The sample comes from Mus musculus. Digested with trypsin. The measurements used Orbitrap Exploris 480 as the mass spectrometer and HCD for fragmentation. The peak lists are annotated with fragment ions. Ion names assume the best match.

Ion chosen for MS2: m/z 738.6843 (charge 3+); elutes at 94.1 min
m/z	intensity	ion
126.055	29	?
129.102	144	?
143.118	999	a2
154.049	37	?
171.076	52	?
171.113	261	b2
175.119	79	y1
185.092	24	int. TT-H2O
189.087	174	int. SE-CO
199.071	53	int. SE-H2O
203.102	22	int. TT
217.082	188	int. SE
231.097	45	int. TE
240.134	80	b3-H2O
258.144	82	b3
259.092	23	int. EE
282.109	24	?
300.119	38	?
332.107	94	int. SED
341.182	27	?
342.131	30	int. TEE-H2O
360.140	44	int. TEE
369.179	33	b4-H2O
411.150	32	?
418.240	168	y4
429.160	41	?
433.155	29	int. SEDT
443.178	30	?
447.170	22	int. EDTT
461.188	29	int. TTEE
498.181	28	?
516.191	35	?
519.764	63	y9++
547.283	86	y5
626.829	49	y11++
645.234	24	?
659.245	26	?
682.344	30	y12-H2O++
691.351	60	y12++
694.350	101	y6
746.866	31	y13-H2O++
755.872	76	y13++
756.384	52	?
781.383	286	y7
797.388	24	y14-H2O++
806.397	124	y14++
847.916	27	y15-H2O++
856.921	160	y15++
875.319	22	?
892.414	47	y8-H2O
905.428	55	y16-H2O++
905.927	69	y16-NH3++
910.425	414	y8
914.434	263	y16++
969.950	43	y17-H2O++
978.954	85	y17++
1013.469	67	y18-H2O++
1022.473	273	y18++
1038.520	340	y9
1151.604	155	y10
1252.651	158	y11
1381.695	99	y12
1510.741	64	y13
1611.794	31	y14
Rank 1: GLSEDTTEETLKESFEGSVR [99%]
Modifications: none
Elemental formula: C92H148N24O39
Share of listed intensity explained: 90%
Backbone bonds with an ion: 16 of 19
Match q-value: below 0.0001
Taxon: Mus musculus